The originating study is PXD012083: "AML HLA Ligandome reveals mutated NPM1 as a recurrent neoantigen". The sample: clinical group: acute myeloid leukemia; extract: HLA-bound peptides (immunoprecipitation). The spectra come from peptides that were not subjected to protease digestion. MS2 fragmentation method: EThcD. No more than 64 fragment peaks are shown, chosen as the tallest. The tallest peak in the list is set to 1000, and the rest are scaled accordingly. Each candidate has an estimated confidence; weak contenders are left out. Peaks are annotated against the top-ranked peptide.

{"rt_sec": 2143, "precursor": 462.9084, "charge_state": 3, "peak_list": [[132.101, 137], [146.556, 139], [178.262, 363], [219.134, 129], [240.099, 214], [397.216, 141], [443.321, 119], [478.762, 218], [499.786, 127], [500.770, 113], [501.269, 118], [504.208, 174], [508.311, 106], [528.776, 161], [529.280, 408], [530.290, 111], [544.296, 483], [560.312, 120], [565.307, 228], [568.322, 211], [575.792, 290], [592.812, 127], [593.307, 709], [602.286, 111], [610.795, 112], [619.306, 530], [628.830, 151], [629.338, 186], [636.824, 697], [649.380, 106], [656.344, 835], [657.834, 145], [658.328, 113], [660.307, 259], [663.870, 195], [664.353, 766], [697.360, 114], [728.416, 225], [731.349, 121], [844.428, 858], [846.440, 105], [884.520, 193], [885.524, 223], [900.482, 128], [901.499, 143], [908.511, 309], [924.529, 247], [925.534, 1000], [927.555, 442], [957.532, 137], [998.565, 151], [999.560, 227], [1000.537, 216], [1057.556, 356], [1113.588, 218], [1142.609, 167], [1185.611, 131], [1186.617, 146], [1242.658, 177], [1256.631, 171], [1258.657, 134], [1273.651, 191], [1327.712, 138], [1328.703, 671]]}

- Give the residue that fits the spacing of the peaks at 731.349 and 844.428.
  With a residue mass of 113.084, leucine or isoleucine (L/I) matches the gap of 113.079.

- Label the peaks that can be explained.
  y1 = 132.101 | y2 = 219.134 | b2-H2O = 240.099 | z9++ = 499.786 | c8++ = 500.770 | c8++ isotope = 501.269 | c4 = 504.208 | c9++ = 529.280 | z5 = 544.296 | y5 = 560.312 | y10++ = 565.307 | b10-H2O++ = 575.792 | c10++ = 593.307 | b11-H2O++ = 619.306 | y11++ = 629.338 | c11++ = 636.824 | c5 = 660.307 | z7 = 728.416 | c6 = 731.349 | c7 = 844.428 | z8 = 884.520 | z8+H = 885.524 | z9 = 998.565 | c8 = 1000.537 | c9 = 1057.556 | z10 = 1113.588 | c10 = 1185.611 | c10 isotope = 1186.617 | z11+H = 1242.658

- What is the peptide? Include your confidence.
  EQDNRALRGQSL
Estimated confidence: 99%

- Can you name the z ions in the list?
  z5, z7, z8, z9 and z10.

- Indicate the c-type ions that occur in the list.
  c4, c5, c6, c7, c8, c9, c10 and c11.